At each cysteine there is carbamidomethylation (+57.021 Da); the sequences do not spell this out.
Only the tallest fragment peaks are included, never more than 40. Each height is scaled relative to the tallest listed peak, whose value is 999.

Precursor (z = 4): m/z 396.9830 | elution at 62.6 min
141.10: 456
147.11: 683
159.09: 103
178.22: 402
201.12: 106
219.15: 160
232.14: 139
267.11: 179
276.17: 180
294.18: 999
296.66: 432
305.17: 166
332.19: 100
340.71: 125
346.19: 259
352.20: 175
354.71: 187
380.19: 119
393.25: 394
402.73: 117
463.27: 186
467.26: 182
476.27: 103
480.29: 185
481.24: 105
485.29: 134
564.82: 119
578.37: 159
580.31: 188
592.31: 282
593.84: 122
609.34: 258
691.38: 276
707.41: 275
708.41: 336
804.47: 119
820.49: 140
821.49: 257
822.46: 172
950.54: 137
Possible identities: {"KTLHEVLEK(gg)VFK": "secure, 99%"}
Mods: a diglycine remnant of ubiquitin on K9; Theoretical neutral mass: 1583.9035 Da; Bonds covered: 8 of 11; Source protein: Maturin (MTURN, Q8N3F0); Species: Homo sapiens; Precursor neutral mass: 1583.903 Da
Fragment annotation:
m/z 147.11: y1
m/z 232.14: b4-NH3^2
m/z 267.11: internal-HE
m/z 276.17: y2-H2O
m/z 294.18: y2
m/z 296.66: b5-NH3^2
m/z 305.17: b5^2
m/z 346.19: b6-NH3^2
m/z 352.20: internal-TLH
m/z 354.71: b6^2
m/z 380.19: internal-LHE
m/z 393.25: y3
m/z 402.73: b7-NH3^2
m/z 463.27: b4-NH3
m/z 480.29: b4
m/z 481.24: internal-TLHE
m/z 592.31: b5-NH3
m/z 609.34: b5
m/z 691.38: b6-NH3
m/z 708.41: b6
m/z 804.47: b7-NH3
m/z 821.49: b7
m/z 950.54: b8

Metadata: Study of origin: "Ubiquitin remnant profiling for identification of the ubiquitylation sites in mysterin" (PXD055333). Organism of origin: Homo sapiens. Digest: trypsin. Run on Orbitrap Fusion Lumos, fragmented with HCD.